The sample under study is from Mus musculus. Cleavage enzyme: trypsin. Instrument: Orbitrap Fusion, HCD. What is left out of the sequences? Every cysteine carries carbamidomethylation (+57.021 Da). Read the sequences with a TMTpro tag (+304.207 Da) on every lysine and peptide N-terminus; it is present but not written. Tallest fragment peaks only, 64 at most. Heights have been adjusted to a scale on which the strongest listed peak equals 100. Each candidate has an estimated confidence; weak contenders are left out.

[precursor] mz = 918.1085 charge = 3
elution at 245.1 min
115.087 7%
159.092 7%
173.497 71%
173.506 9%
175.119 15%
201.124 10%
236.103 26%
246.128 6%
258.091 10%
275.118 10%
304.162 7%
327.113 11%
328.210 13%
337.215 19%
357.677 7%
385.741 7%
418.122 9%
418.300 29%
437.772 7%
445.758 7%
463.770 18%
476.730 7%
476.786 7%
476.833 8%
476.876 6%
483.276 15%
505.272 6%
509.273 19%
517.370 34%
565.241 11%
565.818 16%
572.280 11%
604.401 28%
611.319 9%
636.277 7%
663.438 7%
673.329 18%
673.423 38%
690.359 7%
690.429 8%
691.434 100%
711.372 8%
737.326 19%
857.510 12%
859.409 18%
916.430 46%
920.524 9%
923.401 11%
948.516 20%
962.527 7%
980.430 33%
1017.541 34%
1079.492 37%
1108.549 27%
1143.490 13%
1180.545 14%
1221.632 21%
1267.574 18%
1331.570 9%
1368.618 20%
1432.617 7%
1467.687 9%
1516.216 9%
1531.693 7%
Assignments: y1 = 175.119, y2 = 304.162, y4 = 565.241, y5 = 636.277, y6 = 737.326, y7 = 923.401, y8 = 980.430, y9 = 1143.490, y11 = 1331.570, y12 = 1432.617, y13 = 1531.693, b1 = 418.300, b2 = 517.370, b3 = 604.401, b4 = 691.434, b6 = 948.516, b7 = 1108.549, b8 = 1221.632, y5-CH4SO = 572.280, y6-CH4SO = 673.329, y7-CH4SO = 859.409, y8-CH4SO = 916.430, y9-CH4SO = 1079.492, y10-CH4SO = 1180.545, y11-CH4SO = 1267.574, y12-CH4SO = 1368.618, y13-CH4SO = 1467.687, b4-H2O = 673.423, a4 = 663.438, a6 = 920.524, internal-VT = 201.124, internal-PC = 258.091, internal-PCC = 418.122, immonium W = 159.092
Proposed peptide: LVSSPCCIVTSTYGWTANM(+15.99)ER, probability 0.99
Modifications: oxidation on M19; Elemental formula: C111[13C]7H187N29[15N]2O38S3; Calculated mass: 2751.2991 Da; Precursor error: +1.7 ppm; Explained intensity: 63%; Source protein: Heat shock protein HSP 90-beta (Hsp90ab1, P11499); Protein positions: 584-604; Protein's organism: Mus musculus; Observed mass: 2751.304 Da; Residues whose order the peaks leave open: P5-C6, S11-T12, N18-M19